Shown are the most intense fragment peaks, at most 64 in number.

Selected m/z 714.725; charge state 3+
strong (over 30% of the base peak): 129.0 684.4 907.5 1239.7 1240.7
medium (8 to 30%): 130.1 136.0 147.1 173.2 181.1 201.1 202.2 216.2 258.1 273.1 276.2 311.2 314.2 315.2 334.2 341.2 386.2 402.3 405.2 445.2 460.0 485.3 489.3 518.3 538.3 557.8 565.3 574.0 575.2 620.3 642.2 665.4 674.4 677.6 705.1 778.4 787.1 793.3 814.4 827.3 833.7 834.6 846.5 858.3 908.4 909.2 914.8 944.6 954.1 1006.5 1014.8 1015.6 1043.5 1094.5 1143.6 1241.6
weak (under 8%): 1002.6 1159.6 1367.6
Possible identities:
  ISQGEFLKPGGHILFLEEK, probability 99%
Formula: C100H156N24O28 | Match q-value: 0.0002 | Organism: Xenopus laevis | Order taken from the database: I1-S2, F6-L7, P9-G11, H12-I13
Peaks accounted for: {"y1-H2O": 129.0, "y1": 147.1, "a2": 173.2, "b2": 201.1, "y2-H2O or b5²⁺": 258.1, "y2": 276.2, "b3-H2O": 311.2, "b4": 386.2, "y3": 405.2, "y4": 518.3, "b11²⁺": 557.8, "y11²⁺": 620.3, "y5": 665.4, "y12²⁺": 684.4, "y6": 778.4, "y14²⁺": 814.4, "y16²⁺": 907.5, "y11": 1239.7, "y11 iso1": 1240.7, "y12": 1367.6}

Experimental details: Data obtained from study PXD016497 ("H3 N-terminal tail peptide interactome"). The biological material was derived from Xenopus laevis. Sample details: material: egg extract; extract: biotinylated H3.3 N-terminal tail peptide pull-down, streptavidin beads. enzyme=trypsin. Peptides were fragmented with HCD and the spectra were recorded on Orbitrap Fusion. Low-resolution MS/MS; allow 0.5 m/z on fragment masses.